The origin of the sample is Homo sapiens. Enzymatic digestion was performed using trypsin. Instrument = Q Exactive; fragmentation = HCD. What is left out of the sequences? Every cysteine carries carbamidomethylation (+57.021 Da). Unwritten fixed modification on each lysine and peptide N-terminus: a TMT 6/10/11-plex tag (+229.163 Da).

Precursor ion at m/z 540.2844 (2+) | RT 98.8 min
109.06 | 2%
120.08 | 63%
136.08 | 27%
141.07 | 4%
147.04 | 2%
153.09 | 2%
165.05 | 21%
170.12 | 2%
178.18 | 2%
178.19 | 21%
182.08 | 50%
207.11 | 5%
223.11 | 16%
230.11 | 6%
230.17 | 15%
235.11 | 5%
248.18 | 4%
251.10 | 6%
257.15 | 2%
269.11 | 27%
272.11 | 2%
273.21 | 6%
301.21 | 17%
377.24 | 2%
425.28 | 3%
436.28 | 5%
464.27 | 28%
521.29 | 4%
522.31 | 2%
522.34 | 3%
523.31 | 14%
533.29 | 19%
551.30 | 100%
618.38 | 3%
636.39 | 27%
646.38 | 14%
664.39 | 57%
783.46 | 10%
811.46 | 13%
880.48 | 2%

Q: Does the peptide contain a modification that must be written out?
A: No modifications to list.

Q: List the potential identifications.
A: AYSLFSY
Match confidence: confident, 99%

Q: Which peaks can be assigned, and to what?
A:
120.08 → imm F
136.08 → imm Y
182.08 → y1+
207.11 → FS-CO internal
230.17 → tag ion
235.11 → FS internal
251.10 → y2-H2O+
269.11 → y2+
273.21 → a1+
301.21 → b1+
436.28 → a2+
464.27 → b2+
523.31 → a3+
533.29 → b3-H2O+
551.30 → b3+
636.39 → a4+
646.38 → b4-H2O+
664.39 → b4+
783.46 → a5+
811.46 → b5+
880.48 → b6-H2O+

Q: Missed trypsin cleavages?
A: There are none.

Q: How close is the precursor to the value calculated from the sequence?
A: The error is +0.4 ppm, given a calculated m/z of 540.2842.